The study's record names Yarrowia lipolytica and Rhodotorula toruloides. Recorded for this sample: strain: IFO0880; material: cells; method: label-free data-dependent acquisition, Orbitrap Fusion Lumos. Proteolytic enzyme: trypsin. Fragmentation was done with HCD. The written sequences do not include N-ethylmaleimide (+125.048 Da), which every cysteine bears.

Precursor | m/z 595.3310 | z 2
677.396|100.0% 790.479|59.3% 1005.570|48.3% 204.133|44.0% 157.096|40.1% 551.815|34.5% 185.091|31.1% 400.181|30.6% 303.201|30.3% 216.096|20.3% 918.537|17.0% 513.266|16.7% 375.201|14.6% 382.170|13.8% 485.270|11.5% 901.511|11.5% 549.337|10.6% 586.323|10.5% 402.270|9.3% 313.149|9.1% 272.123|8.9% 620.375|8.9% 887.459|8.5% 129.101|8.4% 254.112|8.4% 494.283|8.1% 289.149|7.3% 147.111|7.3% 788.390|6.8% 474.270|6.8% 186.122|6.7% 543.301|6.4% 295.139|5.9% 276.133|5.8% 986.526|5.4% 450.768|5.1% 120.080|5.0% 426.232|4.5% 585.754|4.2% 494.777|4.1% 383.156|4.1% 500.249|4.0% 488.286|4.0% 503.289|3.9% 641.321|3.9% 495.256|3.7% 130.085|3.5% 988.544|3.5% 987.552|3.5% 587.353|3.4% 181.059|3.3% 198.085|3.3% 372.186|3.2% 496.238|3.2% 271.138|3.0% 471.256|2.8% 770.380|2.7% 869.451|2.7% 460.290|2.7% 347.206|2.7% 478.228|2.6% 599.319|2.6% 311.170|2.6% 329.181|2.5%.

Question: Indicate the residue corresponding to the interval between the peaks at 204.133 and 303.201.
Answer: That is a gap of 99.068, so it matches valine (V) (residue mass 99.068).

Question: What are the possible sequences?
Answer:
1) SPSQIGAFVVGK, confident

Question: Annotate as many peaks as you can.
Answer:
y7: 677.396
y8: 790.479
y10: 1005.570
y2: 204.133
a2: 157.096
y11²⁺: 551.815
b2: 185.091
b4: 400.181
y3: 303.201
int SQ: 216.096
y9: 918.537
b5: 513.266
int GAFV: 375.201
b4-H2O: 382.170
a5: 485.270
y9-NH3: 901.511
y5: 549.337
p-H2O²⁺: 586.323
y4: 402.270
int PSQ: 313.149
b3: 272.123
y6: 620.375
b9: 887.459
y1-H2O: 129.101
b3-H2O: 254.112
y10-H2O²⁺: 494.283
y1: 147.111
b8: 788.390
y2-H2O: 186.122
y11-NH3²⁺: 543.301
int PSQ-H2O: 295.139
int GAF: 276.133
b10: 986.526
Imm-F: 120.080
int PSQI: 426.232
y10-NH3²⁺: 494.777
b4-NH3: 383.156
y10²⁺: 503.289
b7: 641.321
b5-H2O: 495.256
y1-NH3: 130.085
y10-NH3: 988.544
y10-H2O: 987.552
int SQ-H2O: 198.085
a4: 372.186
b5-NH3: 496.238
b8-H2O: 770.380
b9-H2O: 869.451
int SQI-H2O: 311.170
int SQI: 329.181

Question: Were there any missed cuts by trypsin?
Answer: No missed sites.

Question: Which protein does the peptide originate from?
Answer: Iron-sulfur cluster biogenesis chaperone, mitochondrial (RHTO0S_10e00210g, A0A061B5K6, Rhodotorula toruloides), residues 142 to 153; it is shared, with other genes numbering 2.

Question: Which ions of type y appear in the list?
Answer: y1, y2, y3, y4, y5, y6, y7, y8, y9, y10 and y11.

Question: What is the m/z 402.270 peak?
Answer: mz=402.270; ion=y4; description=the last 4 residues (VVGK), charge 1+